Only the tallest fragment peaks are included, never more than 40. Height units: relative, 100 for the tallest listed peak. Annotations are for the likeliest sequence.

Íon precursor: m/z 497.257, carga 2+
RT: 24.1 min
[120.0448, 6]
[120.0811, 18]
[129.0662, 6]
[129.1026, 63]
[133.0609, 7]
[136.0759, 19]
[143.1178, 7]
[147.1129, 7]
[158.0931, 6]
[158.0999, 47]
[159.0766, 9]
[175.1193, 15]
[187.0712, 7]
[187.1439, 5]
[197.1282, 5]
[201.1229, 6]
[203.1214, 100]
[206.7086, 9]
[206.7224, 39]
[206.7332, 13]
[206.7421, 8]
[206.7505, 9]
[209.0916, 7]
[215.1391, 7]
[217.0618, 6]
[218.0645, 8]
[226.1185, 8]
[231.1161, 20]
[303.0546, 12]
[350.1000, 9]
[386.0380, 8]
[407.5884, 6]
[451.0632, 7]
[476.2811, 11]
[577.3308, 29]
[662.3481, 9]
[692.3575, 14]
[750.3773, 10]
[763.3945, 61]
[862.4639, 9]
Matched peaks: 203.1214 is a2, 231.1161 is b2, 476.2811 is y4, 577.3308 is y5, 692.3575 is y6, 763.3945 is y7, 862.4639 is y8
Assignment: MVADTISRT
Estimated confidence: high, 99%
Theoretical neutral mass: 992.4961 Da
Matched intensity: 37%
Bond coverage: 5 of 8
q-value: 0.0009
Source protein: Villin-1 (VIL1, P09327)
Position in protein: 572-580
Peptide ends: one end was not made by the enzyme

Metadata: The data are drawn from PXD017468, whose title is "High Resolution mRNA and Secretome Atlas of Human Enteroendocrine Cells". The origin of the sample is Homo sapiens. Conditions of this sample: material: organoid conditioned medium; treatment: forskolin; dose: 10 µM; time: 24 h secretion after 5 days differentiation; extract: 10 kDa filtrate, endogenous peptides. Digestion of the proteins employed trypsin. MS/MS on Q Exactive HF, fragmentation by HCD.